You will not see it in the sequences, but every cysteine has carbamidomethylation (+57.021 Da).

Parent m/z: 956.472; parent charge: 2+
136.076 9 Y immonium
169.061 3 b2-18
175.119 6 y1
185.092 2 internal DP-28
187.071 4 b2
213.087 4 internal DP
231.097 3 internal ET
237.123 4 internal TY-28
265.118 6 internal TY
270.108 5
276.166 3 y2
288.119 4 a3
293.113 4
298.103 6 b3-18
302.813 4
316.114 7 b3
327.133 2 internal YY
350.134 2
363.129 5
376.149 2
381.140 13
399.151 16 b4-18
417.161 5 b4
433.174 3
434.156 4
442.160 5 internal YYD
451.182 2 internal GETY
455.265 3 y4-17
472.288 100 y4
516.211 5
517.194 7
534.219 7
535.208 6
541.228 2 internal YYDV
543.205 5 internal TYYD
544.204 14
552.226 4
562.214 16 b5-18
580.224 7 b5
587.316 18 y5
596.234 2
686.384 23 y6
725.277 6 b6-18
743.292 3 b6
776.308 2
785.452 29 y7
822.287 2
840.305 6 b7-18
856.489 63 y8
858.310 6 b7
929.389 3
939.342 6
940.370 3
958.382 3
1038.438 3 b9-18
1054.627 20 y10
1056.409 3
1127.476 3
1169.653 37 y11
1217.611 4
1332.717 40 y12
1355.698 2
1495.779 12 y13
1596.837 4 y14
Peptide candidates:
1) EGETYYDVVAVVDPVTR (99%)
Modified residues: none | Theoretical neutral mass: 1910.9262 Da | Cleavages seen: 13 of 16 | Precursor neutral mass: 1910.929 Da

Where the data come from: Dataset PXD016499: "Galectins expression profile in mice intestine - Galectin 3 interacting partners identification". Source species: Mus musculus. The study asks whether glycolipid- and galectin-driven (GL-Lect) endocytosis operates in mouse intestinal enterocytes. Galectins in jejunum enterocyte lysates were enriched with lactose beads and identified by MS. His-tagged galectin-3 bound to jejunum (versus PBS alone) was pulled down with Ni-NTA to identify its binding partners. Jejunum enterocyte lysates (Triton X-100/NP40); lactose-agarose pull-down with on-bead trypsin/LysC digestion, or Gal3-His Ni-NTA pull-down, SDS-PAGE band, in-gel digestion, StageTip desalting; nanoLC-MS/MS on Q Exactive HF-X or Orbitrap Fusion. Sample conditions: strain: C57BL/6; material: jejunum enterocytes. Digestion protease: trypsin. Fragmentation used: HCD.